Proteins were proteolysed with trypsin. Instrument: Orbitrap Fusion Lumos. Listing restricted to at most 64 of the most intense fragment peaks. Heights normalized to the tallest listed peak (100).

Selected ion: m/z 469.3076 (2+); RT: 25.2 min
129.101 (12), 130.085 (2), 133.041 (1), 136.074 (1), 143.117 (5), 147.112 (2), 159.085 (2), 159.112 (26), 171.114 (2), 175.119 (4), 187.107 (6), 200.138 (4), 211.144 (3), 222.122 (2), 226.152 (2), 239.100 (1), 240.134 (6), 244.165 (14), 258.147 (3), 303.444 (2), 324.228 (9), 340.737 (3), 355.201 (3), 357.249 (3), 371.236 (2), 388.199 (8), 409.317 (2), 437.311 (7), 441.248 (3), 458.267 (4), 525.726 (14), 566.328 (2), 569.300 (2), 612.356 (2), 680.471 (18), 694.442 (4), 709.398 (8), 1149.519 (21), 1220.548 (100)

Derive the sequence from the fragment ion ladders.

Precursor: m/z 469.3076; charge: 2+; neutral mass: 936.601 Da.

Take water plus a proton (19.018) as the start and read the y series from the C-terminus:
y1 147.112: +128.094 = K
y2 244.165: +97.053 = P
y3 357.249: +113.084 = L/I
y 680.471: +323.222 = an unassigned stretch
Delta mass, final y ion to intact peptide (MH+): 257.14 = a mass that would fit E + K, or R + T

b ions read from the N-terminal end; the starting point is a proton (1.007):
b2 258.147: +257.140 = a mass that would fit E + K, or R + T
b3 355.201: +97.054 = P
b 694.442: +339.241 = an unassigned stretch
From the final b ion to the whole peptide (MH+ minus water): 225.16 = a mass that would fit K + P

Across the two ladders, b 355.201 to the complement of y 357.249: 226.17 = perhaps L/I + L/I

These singly charged ions give only part of the sequence: [257.140 Da]P[226.17 Da]LPK. Each L may be isoleucine.

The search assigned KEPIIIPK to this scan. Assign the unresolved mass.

KE accounts for the 257.140 gap (calc. 257.138).
II accounts for the 226.17 gap (calc. 226.168).
Calculated mass 936.601 Da; observed 936.601 Da.

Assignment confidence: 99%
Identified fragments: 680.471 y6 | 244.165 y2 | 129.101 y1-H2O | 240.134 b2-H2O | 694.442 b6 | 258.147 b2 | 340.737 y6(2+) | 355.201 b3 | 357.249 y3 | 226.152 y2-H2O | 147.112 y1 | 130.085 y1-NH3